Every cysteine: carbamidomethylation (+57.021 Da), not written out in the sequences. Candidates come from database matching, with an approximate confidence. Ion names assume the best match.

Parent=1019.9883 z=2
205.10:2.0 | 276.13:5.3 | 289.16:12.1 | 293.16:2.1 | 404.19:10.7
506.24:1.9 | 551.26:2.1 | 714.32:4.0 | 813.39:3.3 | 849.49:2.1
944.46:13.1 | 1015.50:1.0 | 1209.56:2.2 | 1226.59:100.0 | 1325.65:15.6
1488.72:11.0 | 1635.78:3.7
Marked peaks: 1226.59 -> y(11)+, 1325.65 -> y(12)+, 944.46 -> y(8)+, 289.16 -> y(2)+, 1488.72 -> y(13)+, 404.19 -> b(4)+, 276.13 -> b(3)+, 714.32 -> b(6)+, 1635.78 -> b(15)+, 813.39 -> b(7)+, 1209.56 -> y(11)-NH3+, 551.26 -> b(5)+, 205.10 -> b(2)+, 1015.50 -> y(9)+
Putative IDs:
1. FGAQFYVPNAPSWGLDNR - high
Elemental formula: C95H131N25O26; Theoretical neutral mass: 2037.9697 Da; Explained intensity: 97%; Bond coverage: 10 of 17; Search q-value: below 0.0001; Measured neutral mass: 2037.962 Da

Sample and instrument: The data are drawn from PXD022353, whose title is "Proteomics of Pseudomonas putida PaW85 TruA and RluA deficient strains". Species sampled: Pseudomonas putida KT2440. Sample details: strain: PaW85 (KT2440 isogenic); material: whole cells; genotype: wild type; medium: M9 glucose + casamino acids; time: mid-log phase. Peptides were generated by digestion with trypsin. The peptides were measured on LTQ Orbitrap XL.